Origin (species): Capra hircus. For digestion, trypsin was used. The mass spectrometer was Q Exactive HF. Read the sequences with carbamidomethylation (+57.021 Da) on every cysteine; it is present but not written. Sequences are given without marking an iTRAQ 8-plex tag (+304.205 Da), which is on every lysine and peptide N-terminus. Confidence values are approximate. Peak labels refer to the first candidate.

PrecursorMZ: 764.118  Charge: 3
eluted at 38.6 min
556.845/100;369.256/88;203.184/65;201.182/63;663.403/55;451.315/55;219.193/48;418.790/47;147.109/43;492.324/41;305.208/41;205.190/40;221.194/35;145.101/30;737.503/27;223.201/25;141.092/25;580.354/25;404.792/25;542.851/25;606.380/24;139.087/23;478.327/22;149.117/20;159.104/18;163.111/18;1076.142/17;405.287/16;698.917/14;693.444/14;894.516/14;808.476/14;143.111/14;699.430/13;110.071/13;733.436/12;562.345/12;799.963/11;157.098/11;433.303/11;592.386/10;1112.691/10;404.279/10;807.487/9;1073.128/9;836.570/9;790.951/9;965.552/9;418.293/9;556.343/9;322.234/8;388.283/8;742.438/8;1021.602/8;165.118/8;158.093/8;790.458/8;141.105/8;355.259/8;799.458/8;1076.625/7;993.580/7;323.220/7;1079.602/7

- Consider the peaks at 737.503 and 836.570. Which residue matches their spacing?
  The match is valine (V): gap 99.067, residue mass 99.068.

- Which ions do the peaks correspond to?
  - 451.315: y1 +K
- 580.354: y2 +E
- 693.444: y3 +L
- 807.487: y4 +N
- 894.516: y5 +S
- 965.552: y6 +A
- 1079.602: y7 +N
- 737.503: b1 +K
- 369.256: b1²⁺
- 836.570: b2 +V
- 418.790: b2²⁺
- 492.324: b3²⁺ +F
- 1112.691: b4 +E
- 556.845: b4²⁺
- 606.380: b5²⁺ +V
- 663.403: b6²⁺ +N
- 698.917: b7²⁺ +A
- 742.438: b8²⁺ +S
- 799.458: b9²⁺ +N
- 433.303: y1-H2O
- 562.345: y2-H2O
- 790.458: y4-NH3
- 733.436: b8-H2O²⁺
- 790.951: b9-NH3²⁺
- 799.963: b9²⁺+i

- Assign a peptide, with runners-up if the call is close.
  KVFEVNASNLEK
Certainty: near certain

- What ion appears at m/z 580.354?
  The annotation at m/z 580.354 is y2, which stands for the last 2 residues (EK), charge 1+.

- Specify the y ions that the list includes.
  y1, y2, y3, y4, y5, y6 and y7.